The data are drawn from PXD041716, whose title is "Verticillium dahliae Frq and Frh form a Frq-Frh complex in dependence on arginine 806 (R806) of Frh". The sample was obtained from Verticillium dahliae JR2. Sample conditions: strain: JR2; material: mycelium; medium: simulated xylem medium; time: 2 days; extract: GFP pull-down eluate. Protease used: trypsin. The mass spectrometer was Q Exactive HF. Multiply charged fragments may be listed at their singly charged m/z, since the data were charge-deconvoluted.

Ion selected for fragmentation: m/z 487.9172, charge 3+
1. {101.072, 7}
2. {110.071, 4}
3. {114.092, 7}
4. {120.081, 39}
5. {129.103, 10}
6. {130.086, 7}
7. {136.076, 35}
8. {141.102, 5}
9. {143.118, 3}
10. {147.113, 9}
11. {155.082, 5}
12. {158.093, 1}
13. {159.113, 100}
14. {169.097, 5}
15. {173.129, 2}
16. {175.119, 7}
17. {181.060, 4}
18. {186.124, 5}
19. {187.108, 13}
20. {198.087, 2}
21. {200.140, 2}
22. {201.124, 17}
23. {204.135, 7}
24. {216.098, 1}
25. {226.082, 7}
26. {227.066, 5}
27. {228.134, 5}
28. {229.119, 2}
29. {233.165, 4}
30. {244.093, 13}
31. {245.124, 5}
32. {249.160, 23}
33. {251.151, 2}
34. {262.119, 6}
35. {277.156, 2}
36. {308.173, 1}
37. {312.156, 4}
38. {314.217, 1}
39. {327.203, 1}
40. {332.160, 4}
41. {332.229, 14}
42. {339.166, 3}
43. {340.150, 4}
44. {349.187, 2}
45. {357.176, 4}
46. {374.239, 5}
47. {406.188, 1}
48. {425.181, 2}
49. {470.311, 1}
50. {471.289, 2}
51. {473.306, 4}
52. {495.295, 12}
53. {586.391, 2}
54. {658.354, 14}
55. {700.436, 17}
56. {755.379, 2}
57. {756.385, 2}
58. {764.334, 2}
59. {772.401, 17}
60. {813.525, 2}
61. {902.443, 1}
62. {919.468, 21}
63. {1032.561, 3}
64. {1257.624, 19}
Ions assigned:
101.072 → imm. Q
120.081 → imm. F
129.103 → y1-H2O
130.086 → y1-NH3
136.076 → imm. Y
147.113 → y1
159.113 → a2
169.097 → b2-H2O
187.108 → b2
200.140 → int(VQ-CO)
201.124 → int(DI-CO)
216.098 → int(QD-CO)
228.134 → int(VQ)
229.119 → int(DI)
244.093 → int(QD)
262.119 → int(FN)
314.217 → y2-H2O
332.229 → y2
349.187 → int(YK[+57.0215])
357.176 → int(QDI)
425.181 → int(FNY)
495.295 → y3
658.354 → y4
755.379 → y5-NH3
772.401 → y5
902.443 → y6-NH3
919.468 → y6
1032.561 → y7
1257.624 → y9-H2O
Proposed sequence: SVQDIFNYYK[+57.0215]K
Confidence in the match: 75%
Next best: anything else (confidence 25%)
Measured neutral mass: 1460.730 Da